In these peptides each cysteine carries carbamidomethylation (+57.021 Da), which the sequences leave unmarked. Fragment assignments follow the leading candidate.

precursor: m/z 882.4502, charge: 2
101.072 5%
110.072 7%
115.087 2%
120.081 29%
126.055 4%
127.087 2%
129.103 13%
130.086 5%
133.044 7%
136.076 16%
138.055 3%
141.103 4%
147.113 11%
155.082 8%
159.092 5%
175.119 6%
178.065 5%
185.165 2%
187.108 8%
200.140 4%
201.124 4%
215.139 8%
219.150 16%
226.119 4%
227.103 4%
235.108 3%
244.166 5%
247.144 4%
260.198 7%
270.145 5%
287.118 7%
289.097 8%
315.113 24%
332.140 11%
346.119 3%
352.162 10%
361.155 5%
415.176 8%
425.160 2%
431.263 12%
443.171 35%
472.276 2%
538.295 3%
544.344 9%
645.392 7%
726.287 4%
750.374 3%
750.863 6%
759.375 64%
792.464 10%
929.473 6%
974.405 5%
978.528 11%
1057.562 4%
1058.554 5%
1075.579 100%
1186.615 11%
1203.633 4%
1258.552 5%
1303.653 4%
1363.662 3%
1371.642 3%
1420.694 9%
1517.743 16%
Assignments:
y1 +K 147.113
y2 +I 260.198
y4 +GN 431.263
y5 +L 544.344
y6 +T 645.392
y7 +F 792.464
y9 +GE 978.528
y10 +P 1075.579
y10^2 538.295
y11 +Q 1203.633
y12 +C 1363.662
y13 +G 1420.694
y14 +P 1517.743
y14^2 759.375
b2 +FV 247.144
y1-H2O 129.103
y1-NH3 130.086
y10-H2O 1057.562
y10-NH3 1058.554
y11-NH3 1186.615
y14-H2O^2 750.374
y14-NH3^2 750.863
a2 219.150
internal-PG-CO 127.087
internal-PG 155.082
internal-TL 215.139
internal-QP 226.119
internal-CQ 289.097
internal-PGC 315.113
internal-GCQ 346.119
internal-PGCQ 443.171
imm. Q 101.072
imm. F 120.081
imm. C(cam) 133.044
Peptide: FVPGCQPGEFTLGNIK
How sure: 0.90
PTMs: only the fixed ones
Elemental formula: C80H122N20O23S
Calculated monoisotopic mass: 1762.8712 Da
Precursor error: +8.3 ppm
Share of listed intensity explained: 75%
Source protein: Neutrophil gelatinase-associated lipocalin (LCN2, P80188)
Observed mass: 1762.886 Da
Order not fixed by the main ion series: F1-V2, G8-E9, G13-N14

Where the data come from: Organism: Homo sapiens. Sample conditions: material: stimulated saliva; extract: LysC and trypsin digest; method: nano-LC C18 reversed phase, Q Exactive HF, top12 DDA HCD. MS2 fragmentation method: HCD.